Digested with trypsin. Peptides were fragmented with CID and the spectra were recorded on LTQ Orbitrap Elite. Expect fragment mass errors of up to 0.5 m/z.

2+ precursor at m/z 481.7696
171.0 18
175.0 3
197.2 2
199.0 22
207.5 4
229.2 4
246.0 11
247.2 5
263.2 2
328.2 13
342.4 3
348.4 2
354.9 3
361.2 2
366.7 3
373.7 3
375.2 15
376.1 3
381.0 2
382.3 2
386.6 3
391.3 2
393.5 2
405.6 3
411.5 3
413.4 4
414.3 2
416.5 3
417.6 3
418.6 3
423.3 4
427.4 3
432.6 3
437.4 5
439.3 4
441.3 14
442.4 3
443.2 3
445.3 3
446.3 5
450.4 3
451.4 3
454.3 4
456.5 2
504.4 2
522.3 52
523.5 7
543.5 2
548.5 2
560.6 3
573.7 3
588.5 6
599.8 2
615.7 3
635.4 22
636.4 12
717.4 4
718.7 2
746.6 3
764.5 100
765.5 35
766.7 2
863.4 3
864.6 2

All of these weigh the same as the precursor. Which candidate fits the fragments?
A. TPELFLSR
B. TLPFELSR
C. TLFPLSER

Answer: A

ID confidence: 0.99
Fragment annotation: 171.0 (a(2)); 199.0 (b(2)); 328.2 (b(3)); 375.2 (y(3)); 376.1 (y(3) 13C); 423.3 (b(4)-H2O); 441.3 (b(4)); 442.4 (b(4) 13C); 504.4 (y(4)-H2O); 522.3 (y(4)); 523.5 (y(4) 13C); 588.5 (b(5)); 635.4 (y(5)); 636.4 (y(5) 13C); 764.5 (y(6)); 765.5 (y(6) 13C)